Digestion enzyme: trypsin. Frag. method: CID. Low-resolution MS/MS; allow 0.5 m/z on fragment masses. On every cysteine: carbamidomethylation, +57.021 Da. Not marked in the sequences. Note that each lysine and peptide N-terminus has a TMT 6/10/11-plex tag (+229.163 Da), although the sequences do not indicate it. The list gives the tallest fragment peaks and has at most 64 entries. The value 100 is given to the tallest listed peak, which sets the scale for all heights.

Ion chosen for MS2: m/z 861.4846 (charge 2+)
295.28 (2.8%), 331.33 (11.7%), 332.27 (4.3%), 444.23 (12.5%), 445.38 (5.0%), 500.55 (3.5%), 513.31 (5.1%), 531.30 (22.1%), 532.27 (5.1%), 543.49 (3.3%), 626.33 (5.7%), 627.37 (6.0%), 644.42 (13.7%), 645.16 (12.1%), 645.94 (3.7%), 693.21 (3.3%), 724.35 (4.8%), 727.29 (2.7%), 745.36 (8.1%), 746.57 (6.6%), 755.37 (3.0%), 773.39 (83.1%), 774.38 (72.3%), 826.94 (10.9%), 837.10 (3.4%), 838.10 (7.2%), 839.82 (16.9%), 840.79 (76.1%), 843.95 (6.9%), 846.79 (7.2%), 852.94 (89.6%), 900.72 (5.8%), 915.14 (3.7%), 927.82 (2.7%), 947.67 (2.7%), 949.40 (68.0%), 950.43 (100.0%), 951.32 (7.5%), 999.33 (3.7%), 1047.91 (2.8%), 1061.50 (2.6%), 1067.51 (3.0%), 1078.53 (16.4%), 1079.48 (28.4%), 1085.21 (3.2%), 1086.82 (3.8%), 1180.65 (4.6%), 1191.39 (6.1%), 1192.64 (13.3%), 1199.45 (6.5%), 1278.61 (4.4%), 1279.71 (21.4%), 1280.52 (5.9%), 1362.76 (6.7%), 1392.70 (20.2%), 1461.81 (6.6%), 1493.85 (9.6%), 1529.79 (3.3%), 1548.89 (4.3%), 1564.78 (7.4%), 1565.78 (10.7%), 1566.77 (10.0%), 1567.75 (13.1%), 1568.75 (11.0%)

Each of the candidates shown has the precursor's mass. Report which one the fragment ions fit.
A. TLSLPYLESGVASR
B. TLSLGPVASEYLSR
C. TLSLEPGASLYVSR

Candidate C. How many b and y ions does each candidate match? 7 for A, 7 for B and 13 for C.

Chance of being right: 0.99
Fragment assignments: 724.35 y6 | 949.40 y9 | 1078.53 y10 | 1278.61 y12 | 331.33 b1 | 444.23 b2 | 531.30 b3 | 644.42 b4 | 773.39 b5 | 1061.50 y10-17 | 513.31 b3-18 | 626.33 b4-18 | 755.37 b5-18 | 1067.51 b9-18 | 1180.65 b10-18 | 1529.79 b13-18 | 745.36 a5 | 852.94 precursor-18^2 | 445.38 b2 iso1 | 532.27 b3 iso1